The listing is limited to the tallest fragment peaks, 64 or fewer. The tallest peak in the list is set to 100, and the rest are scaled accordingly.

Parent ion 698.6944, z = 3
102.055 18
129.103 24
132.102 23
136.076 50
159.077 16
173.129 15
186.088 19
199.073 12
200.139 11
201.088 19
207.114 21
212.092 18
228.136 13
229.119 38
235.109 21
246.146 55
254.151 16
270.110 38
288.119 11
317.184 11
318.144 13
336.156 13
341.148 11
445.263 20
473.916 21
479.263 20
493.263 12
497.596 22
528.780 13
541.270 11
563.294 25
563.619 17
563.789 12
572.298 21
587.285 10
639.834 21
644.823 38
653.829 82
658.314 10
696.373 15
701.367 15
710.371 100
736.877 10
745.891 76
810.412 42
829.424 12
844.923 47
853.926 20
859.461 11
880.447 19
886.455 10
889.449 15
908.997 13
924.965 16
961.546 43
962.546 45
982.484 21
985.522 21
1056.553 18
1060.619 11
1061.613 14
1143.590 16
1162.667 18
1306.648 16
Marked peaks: 132.102 = y1 | 246.146 = y2 | 317.184 = y3 | 445.263 = b4 | 829.424 = b8 | 886.455 = b9 | 985.522 = b10 | 493.263 = b10^2 | 1056.553 = b11 | 528.780 = b11^2 | 1143.590 = b12 | 572.298 = b12^2 | 1306.648 = b13 | 653.829 = b13^2 | 710.371 = b14^2 | 745.891 = b15^2 | 810.412 = b16^2 | 853.926 = b17^2 | 889.449 = b18^2 | 924.965 = b19^2 | 228.136 = y2-H2O | 229.119 = y2-NH3 | 658.314 = y7-NH3 | 563.294 = b12-H2O^2 | 563.789 = b12-NH3^2 | 644.823 = b13-H2O^2 | 701.367 = b14-H2O^2 | 736.877 = b15-H2O^2 | 844.923 = b17-H2O^2 | 880.447 = b18-H2O^2 | 159.077 = internal-AS | 186.088 = internal-AN | 201.088 = internal-AE | 270.110 = internal-TAD-H2O | 288.119 = internal-TAD | 102.055 = E immonium | 136.076 = Y immonium
Hits:
#1 KGMKPTADGVASYLAESAANL (confidence 99%)
Modifications: none
Cleavages seen: 14 of 20
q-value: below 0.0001
Source protein: Thioredoxin peroxidase (DVU_2247, Q729V1)
Neutral mass: 2093.061 Da

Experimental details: The study covers Nitratidesulfovibrio vulgaris str. Hildenborough and Methanococcus maripaludis S2. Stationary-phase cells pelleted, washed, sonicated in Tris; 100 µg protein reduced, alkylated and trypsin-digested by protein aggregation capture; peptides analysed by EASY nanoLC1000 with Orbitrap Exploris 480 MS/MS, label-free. Conditions of this sample: material: whole cells; medium: CCMA medium, anaerobic, 37 °C; time: stationary phase. Digestion of the proteins employed trypsin. The spectra come from Orbitrap Exploris 480, and fragmentation was by HCD.